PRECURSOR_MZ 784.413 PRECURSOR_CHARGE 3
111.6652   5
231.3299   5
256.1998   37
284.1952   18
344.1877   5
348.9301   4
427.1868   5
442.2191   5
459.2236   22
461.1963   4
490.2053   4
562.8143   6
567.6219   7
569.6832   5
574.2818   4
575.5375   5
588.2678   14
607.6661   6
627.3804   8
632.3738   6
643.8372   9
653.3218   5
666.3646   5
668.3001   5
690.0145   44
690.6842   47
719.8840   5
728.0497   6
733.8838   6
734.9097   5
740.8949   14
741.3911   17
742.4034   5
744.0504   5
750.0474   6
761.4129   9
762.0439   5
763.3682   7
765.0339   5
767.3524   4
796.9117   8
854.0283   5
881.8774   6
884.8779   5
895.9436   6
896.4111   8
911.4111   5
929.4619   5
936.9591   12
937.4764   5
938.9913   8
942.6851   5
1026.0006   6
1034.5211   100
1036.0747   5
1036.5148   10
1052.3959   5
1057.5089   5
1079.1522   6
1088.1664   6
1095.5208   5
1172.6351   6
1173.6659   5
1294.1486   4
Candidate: (+57.02)-ILPVFDEPPNPTNVEESLKR
Confidence: doubtful
Neutral mass: 2350.217 Da
Annotation: a2 = 256.1998, b2 = 284.1952, internal-PVFD = 459.2236, internal-PVFDE = 588.2678, b5 = 627.3804, y5 = 632.3738, y11++ = 643.8372, y18+++ = 690.0145, y13++ = 740.8949, y13++ isotope = 741.3911, b6 = 742.4034, y6 = 761.4129, y14-NH3++ = 796.9117, y18-NH3++ = 1026.0006, y18++ = 1034.5211, y10 = 1172.6351

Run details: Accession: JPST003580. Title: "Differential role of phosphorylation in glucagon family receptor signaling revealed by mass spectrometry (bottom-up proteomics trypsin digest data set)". The analysed material came from Homo sapiens. Enzyme used for proteolysis: trypsin.